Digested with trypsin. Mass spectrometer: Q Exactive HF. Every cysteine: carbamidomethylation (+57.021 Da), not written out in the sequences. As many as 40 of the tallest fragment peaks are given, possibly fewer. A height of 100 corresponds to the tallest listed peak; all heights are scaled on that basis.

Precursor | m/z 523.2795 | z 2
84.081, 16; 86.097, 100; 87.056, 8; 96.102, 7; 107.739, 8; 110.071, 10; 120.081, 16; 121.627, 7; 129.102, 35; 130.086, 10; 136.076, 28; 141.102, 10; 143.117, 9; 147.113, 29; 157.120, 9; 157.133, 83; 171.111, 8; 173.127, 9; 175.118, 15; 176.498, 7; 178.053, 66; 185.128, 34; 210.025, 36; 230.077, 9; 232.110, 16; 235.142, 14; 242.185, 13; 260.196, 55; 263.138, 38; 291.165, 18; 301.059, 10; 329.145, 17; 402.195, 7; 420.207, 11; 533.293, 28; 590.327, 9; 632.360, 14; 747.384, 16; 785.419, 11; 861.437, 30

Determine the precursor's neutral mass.
The value is 1044.544 Da, the product of (m/z − 1.00728) and 2.

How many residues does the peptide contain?
It has 10 residues.

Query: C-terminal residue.
Lysine (K).

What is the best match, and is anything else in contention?
ALNDVIESGK
Reliability: 99%

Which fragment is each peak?
86.097 -> Imm-L/I, 157.133 -> a2, 129.102 -> y1-H2O, 185.128 -> b2, 861.437 -> y8, 147.113 -> y1, 533.293 -> y5, 291.165 -> y3, 329.145 -> internal-NDV, 747.384 -> y7, 84.081 -> Imm-K-NH3, 632.360 -> y6, 420.207 -> y4, 130.086 -> y1-NH3, 230.077 -> internal-ND, 87.056 -> Imm-N, 402.195 -> y4-H2O

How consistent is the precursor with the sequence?
The calculated m/z equals 523.2798; accordingly, the error equals -0.7 ppm.

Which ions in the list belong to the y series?
y1, y3, y4, y5, y6, y7 and y8.

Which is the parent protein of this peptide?
NADP-dependent oxidoreductase domain-containing protein (ASPBRDRAFT_600124, A0A1L9UHC3), residues 163 to 172.